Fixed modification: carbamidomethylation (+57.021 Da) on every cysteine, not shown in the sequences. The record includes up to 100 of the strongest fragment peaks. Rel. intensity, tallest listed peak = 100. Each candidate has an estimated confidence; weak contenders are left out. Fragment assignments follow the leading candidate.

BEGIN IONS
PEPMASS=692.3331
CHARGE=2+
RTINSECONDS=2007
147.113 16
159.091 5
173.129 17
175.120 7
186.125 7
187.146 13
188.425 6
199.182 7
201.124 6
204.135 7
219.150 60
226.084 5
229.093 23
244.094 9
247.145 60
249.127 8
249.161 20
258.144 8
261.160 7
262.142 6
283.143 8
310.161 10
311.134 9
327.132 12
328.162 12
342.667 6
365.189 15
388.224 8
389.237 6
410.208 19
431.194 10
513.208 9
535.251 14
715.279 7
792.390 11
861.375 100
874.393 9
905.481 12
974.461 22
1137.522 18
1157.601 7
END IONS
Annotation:
mz,ion
147.113,y1 +K
262.142,y2 +D
535.251,y4 +WS
861.375,y7 +PND
431.194,y7(2+)
974.461,y8 +L
1137.522,y9 +Y
247.145,b2 +VF
410.208,b3 +Y
219.150,a2
327.132,int PND
513.208,int PNDW
159.091,immonium W
Peptide: VFYLPNDWSDK - 0.99
Mods: none
Calculated monoisotopic mass: 1382.6507 Da
Matched intensity: 56%
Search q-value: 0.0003
Cleavage: one end was not made by the enzyme
Residues whose order the peaks leave open: V1-F2, P5-D7, W8-S9

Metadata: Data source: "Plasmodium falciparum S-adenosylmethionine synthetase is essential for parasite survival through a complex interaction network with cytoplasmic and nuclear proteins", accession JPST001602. Experimental condition: organism: Plasmodium falciparum; strain: NF54; extract: streptavidin pull-down of biotinylated proteins; method: nanoLC-MS/MS Orbitrap Exploris 480 DDA positive mode. Cleavage enzyme: trypsin. Ions fragmented via HCD.